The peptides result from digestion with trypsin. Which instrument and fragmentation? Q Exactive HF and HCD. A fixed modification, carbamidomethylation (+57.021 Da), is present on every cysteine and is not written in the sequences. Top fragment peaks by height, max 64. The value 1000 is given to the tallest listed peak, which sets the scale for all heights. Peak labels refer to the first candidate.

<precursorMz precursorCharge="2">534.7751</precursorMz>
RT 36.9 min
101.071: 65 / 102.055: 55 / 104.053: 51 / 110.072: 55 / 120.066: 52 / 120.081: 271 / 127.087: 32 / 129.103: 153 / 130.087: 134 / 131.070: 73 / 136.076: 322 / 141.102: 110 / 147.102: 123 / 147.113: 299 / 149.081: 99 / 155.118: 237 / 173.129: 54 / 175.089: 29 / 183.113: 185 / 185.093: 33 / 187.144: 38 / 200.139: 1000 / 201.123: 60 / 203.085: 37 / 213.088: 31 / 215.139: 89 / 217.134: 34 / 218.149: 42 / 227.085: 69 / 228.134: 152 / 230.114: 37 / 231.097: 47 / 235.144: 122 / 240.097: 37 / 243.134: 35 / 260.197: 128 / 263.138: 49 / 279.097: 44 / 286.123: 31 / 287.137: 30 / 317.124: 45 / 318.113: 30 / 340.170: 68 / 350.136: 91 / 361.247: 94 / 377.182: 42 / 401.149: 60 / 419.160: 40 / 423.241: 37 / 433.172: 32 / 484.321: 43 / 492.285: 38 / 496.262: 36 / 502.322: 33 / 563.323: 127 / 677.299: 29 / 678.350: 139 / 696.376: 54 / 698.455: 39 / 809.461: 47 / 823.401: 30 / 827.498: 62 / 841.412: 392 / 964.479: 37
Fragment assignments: 104.053 is imm. M; 129.103 is y1-H2O; 130.087 is y1-NH3; 136.076 is imm. Y; 147.113 is y1; 175.089 is internal AM-CO; 187.144 is internal TI-CO; 200.139 is a2; 203.085 is internal AM; 215.139 is internal TI; 228.134 is b2; 260.197 is y2; 279.097 is internal YD; 318.113 is internal DAM; 350.136 is internal YDA; 361.247 is y3; 419.160 is internal DAMT; 492.285 is y4; 563.323 is y5; 678.350 is y6; 823.401 is y7-H2O; 841.412 is y7
Rank 1: NIYDAMTIK 99%
Modifications: none
Formula: C47H77N11O15S
Theoretical neutral mass: 1067.5321 Da
Error: +3.3 ppm
Intensity explained: 56%
Backbone bonds with an ion: 7 of 8
Measured neutral mass: 1067.536 Da
Order not fixed by the main ion series: N1-I2